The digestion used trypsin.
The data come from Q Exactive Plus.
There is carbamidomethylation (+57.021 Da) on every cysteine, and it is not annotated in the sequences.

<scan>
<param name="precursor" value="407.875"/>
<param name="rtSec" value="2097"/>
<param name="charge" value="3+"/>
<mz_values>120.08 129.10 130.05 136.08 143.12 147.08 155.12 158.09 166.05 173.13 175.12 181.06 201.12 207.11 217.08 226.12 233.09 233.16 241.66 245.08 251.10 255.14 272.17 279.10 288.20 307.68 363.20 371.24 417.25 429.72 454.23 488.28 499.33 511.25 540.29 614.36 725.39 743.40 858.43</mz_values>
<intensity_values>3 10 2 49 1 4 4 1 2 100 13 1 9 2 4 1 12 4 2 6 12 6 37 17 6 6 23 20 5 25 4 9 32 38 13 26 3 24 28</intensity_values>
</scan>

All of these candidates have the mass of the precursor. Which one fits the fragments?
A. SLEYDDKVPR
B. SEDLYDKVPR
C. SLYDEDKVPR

C: SLYDEDKVPR.

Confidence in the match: very high, 99%
Peaks accounted for:
| m/z | ion |
|---|---|
| 136.08 | Imm-Y |
| 158.09 | y1-NH3+ |
| 173.13 | a2+ |
| 175.12 | y1+ |
| 201.12 | b2+ |
| 217.08 | internal-DE-CO |
| 241.66 | y4-NH3++ |
| 245.08 | internal-DE |
| 251.10 | internal-YD-CO |
| 255.14 | y2-NH3+ |
| 272.17 | y2+ |
| 279.10 | internal-YD |
| 307.68 | y5++ |
| 363.20 | y6-H2O++ |
| 371.24 | y3+ |
| 429.72 | y7++ |
| 499.33 | y4+ |
| 511.25 | y8++ |
| 614.36 | y5+ |
| 725.39 | y6-H2O+ |
| 743.40 | y6+ |
| 858.43 | y7+ |